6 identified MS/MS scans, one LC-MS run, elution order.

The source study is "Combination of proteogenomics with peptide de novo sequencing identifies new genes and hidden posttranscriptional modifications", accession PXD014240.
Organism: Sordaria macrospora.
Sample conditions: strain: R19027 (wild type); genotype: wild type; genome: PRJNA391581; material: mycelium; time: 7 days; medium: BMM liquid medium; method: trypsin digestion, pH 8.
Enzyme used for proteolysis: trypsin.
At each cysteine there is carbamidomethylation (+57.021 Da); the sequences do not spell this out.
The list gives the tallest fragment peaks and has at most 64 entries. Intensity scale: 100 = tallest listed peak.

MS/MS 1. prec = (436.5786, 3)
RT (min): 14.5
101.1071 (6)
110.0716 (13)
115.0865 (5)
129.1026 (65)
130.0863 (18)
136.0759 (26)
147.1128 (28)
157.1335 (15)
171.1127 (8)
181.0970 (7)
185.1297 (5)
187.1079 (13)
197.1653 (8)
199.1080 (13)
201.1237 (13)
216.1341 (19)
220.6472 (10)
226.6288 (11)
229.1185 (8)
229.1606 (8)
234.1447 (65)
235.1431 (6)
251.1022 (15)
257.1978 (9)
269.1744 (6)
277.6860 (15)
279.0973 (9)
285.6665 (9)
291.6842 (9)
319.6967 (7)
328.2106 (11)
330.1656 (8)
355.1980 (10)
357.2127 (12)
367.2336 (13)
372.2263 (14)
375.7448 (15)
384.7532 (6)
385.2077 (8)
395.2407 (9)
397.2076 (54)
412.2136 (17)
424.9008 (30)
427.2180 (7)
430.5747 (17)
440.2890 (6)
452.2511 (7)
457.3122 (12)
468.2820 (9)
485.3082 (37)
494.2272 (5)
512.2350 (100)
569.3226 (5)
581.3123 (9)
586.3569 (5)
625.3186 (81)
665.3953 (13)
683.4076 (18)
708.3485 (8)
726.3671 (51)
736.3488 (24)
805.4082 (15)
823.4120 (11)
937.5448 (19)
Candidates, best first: {"KKDIPTIDYSK": "99%"}
Mods: none | Species: Sordaria macrospora | Order taken from the database: none
Peak identities: 101.1071 a1, 129.1026 b2++, 130.0863 y1-NH3, 136.0759 imm(Y), 147.1128 y1, 199.1080 y3++, 201.1237 int DI-CO, 216.1341 y2-H2O, 229.1185 int DI, 234.1447 y2, 251.1022 int YS, 257.1978 b2, 279.0973 int DY, 291.6842 b5++, 330.1656 int TID, 355.1980 b3-NH3, 357.2127 int KDI, 372.2263 b3, 397.2076 y3, 412.2136 y7++, 427.2180 int DIPT, 430.5747 p-H2O+++, 457.3122 a4, 468.2820 b4-NH3, 485.3082 b4, 494.2272 y4-H2O, 512.2350 y4, 581.3123 b10++, 625.3186 y5, 665.3953 b6-H2O, 683.4076 b6, 726.3671 y6, 805.4082 y7-H2O, 823.4120 y7

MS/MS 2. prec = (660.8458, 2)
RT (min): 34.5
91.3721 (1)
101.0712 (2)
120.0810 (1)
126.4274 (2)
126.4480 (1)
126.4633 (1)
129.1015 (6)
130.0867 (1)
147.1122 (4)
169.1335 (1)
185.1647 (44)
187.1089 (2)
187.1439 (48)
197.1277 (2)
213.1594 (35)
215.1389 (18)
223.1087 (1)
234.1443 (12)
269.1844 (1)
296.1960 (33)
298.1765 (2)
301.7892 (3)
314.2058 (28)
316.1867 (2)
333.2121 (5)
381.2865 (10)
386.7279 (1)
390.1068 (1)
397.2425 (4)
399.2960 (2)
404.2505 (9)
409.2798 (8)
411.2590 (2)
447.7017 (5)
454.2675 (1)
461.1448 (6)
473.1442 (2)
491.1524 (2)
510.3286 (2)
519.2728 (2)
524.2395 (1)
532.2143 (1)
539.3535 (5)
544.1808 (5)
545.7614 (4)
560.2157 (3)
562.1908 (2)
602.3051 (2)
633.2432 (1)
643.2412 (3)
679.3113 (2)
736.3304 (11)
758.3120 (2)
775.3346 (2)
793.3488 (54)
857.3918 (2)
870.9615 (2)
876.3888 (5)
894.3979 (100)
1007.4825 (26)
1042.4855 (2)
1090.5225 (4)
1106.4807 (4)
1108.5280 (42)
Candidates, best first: {"VLTITGGCDAVSK": "99%"}
Mods: only the fixed ones | Species: Sordaria macrospora | Order taken from the database: V1-L2
Peak identities: 129.1015 y1-H2O, 130.0867 y1-NH3, 147.1122 y1, 185.1647 a2, 187.1089 int VS, 187.1439 int LT-CO, 197.1277 int LT-H2O, 213.1594 b2, 215.1389 int LT, 234.1443 y2, 296.1960 b3-H2O, 314.2058 b3, 316.1867 y3-NH3, 333.2121 y3, 390.1068 int GGCD, 404.2505 y4, 409.2798 b4-H2O, 447.7017 y9++, 510.3286 b5-H2O, 519.2728 y5, 545.7614 y11-H2O++, 602.3051 y12-H2O++, 679.3113 y6, 736.3304 y7, 775.3346 y8-H2O, 793.3488 y8, 876.3888 y9-H2O, 894.3979 y9, 1007.4825 y10, 1090.5225 y11-H2O, 1108.5280 y11

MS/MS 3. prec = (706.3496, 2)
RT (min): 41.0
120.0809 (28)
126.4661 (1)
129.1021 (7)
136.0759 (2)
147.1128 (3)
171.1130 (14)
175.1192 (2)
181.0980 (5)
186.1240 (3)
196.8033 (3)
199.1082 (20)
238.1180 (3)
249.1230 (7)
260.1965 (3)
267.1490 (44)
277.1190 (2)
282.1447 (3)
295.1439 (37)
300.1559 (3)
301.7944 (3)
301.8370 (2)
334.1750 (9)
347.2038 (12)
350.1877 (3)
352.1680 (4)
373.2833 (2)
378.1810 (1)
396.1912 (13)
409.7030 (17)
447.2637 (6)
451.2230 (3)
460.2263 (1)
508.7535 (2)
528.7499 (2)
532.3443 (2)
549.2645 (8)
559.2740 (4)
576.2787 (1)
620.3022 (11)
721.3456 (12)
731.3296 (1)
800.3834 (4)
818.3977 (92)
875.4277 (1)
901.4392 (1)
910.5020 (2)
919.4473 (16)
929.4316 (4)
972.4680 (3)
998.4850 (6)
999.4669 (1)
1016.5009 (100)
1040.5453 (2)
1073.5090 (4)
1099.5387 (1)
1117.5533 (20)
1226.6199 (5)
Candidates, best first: {"FFTPTPTASDATR": "99%"}
Mods: none | Species: Sordaria macrospora | Order taken from the database: S9-D10, A11-T12
Peak identities: 120.0809 imm(F), 171.1130 int TP-CO, 175.1192 y1, 181.0980 int TP-H2O, 199.1082 int TP, 249.1230 int FT, 267.1490 a2, 282.1447 int TPT-H2O, 295.1439 b2, 300.1559 int TPT, 347.2038 y3, 352.1680 y7-H2O++, 378.1810 b3-H2O, 396.1912 b3, 409.7030 y8++, 451.2230 y9-H2O++, 460.2263 y9++, 508.7535 y10++, 549.2645 y5, 559.2740 y11++, 576.2787 b5-H2O, 620.3022 y6, 721.3456 y7, 800.3834 y8-H2O, 818.3977 y8, 901.4392 y9-H2O, 919.4473 y9, 998.4850 y10-H2O, 999.4669 y10-NH3, 1016.5009 y10, 1099.5387 y11-H2O, 1117.5533 y11

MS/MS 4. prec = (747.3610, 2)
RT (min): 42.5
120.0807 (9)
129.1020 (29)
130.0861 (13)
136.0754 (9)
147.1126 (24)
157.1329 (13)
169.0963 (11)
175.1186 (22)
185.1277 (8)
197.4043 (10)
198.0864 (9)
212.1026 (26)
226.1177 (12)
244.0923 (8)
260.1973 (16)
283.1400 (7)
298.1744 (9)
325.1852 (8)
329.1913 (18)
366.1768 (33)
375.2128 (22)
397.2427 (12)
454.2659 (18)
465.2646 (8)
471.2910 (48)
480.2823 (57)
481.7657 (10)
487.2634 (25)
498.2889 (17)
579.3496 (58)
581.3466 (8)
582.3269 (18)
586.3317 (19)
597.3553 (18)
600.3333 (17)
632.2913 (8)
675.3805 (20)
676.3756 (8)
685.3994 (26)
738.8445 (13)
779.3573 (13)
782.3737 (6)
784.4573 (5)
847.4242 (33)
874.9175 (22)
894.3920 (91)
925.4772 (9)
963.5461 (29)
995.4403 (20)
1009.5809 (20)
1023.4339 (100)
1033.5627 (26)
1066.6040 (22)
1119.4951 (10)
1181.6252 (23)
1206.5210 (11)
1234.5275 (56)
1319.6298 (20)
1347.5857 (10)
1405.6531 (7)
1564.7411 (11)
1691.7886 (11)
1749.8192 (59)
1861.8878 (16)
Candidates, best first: {"RAFPCFDEPNLK": "99%"}
Mods: only the fixed ones | Species: Sordaria macrospora | Order taken from the database: R1-F3, P4-C5, P9-N10
Peak identities: 120.0807 imm(F), 129.1020 y1-H2O, 130.0861 y1-NH3, 147.1126 y1, 260.1973 y2, 325.1852 int PNL, 375.2128 b3, 454.2659 y4-NH3, 471.2910 y4, 582.3269 y5-H2O, 600.3333 y5, 632.2913 b5, 738.8445 p-NH3++, 779.3573 b6, 894.3920 b7, 995.4403 a8, 1023.4339 b8, 1234.5275 b10
Apparently also in the isolation window: ALQDGPQVVVGTPGR [z=2] - 175.1186 y1, 185.1277 b2, 329.1913 y3, 487.2634 y5, 586.3317 y6, 685.3994 y7, 1009.5809 y10, 1066.6040 y11, 1181.6252 y12

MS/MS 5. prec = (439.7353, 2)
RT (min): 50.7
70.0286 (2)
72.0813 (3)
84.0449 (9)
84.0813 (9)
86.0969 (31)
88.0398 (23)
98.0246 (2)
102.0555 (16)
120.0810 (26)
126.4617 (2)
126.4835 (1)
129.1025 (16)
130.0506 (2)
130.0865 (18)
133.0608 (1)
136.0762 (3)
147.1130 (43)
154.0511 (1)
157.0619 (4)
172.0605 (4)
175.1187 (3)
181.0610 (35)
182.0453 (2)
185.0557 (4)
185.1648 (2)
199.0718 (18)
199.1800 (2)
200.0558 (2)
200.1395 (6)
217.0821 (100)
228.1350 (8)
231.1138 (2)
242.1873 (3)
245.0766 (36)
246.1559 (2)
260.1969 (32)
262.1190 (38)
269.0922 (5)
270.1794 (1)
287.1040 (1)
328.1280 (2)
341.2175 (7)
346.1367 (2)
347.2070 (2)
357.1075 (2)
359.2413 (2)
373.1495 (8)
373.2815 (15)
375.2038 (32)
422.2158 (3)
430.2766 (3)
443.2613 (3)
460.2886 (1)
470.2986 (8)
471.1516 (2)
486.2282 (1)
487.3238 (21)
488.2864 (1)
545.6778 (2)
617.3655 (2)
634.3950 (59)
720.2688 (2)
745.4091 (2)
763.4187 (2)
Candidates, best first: {"DEFNLLK": "99%"}
Mods: none | Species: Sordaria macrospora | Order taken from the database: D1-E2
Peak identities: 84.0449 imm(E-H2O), 84.0813 imm(K-NH3), 86.0969 imm(L/I), 88.0398 a1, 102.0555 imm(E), 120.0810 imm(F), 129.1025 y1-H2O, 130.0865 y1-NH3, 147.1130 y1, 200.1395 int NL-CO, 217.0821 a2, 228.1350 int NL, 242.1873 y2-H2O, 245.0766 b2, 260.1969 y2, 262.1190 int FN, 341.2175 int NLL, 373.2815 y3, 375.2038 int FNL, 470.2986 y4-NH3, 487.3238 y4, 488.2864 int FNLL, 617.3655 y5-NH3, 634.3950 y5

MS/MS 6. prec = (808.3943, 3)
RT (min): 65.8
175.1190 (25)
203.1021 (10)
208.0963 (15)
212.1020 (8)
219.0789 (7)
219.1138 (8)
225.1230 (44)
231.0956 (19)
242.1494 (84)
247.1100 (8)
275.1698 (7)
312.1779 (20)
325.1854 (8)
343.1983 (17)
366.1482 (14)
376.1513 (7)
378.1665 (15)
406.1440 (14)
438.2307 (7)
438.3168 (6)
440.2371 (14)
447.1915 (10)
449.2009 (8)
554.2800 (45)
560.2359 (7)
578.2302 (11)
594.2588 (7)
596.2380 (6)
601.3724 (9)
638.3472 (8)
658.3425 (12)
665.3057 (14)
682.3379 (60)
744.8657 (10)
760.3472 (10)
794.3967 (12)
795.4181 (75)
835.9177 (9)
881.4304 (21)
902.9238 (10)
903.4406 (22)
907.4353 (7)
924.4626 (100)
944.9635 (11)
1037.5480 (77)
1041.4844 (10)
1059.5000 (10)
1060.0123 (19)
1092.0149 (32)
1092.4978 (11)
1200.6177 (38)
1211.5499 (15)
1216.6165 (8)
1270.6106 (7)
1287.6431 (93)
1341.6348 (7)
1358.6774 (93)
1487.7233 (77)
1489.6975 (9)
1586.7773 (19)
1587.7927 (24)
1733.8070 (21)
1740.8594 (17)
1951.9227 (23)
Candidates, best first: {"LQTEFAM(+15.99)VEASYLELQNQHR": "99%"}
Mods: oxidation on M7 | Species: Sordaria macrospora | Order taken from the database: L1-Q2
Peak identities: 175.1190 y1, 203.1021 int TE-CO, 219.0789 int AM(+15.99), 219.1138 int FA, 225.1230 b2-NH3, 231.0956 int TE, 242.1494 b2, 247.1100 int M(+15.99)V, 312.1779 y2, 325.1854 b3-H2O, 343.1983 b3, 366.1482 int FAM(+15.99), 376.1513 int M(+15.99)VE, 378.1665 int TEF, 440.2371 y3, 447.1915 int AM(+15.99)VE, 449.2009 int TEFA, 554.2800 y4, 665.3057 y5-NH3, 682.3379 y5, 795.4181 y6, 902.9238 y15++, 907.4353 y7-NH3, 924.4626 y7, 1037.5480 y8, 1200.6177 y9, 1270.6106 y10-NH3, 1287.6431 y10, 1358.6774 y11, 1487.7233 y12, 1586.7773 y13, 1587.7927 y13 isotope, 1733.8070 y14, 1740.8594 y15-CH4SO, 1951.9227 y16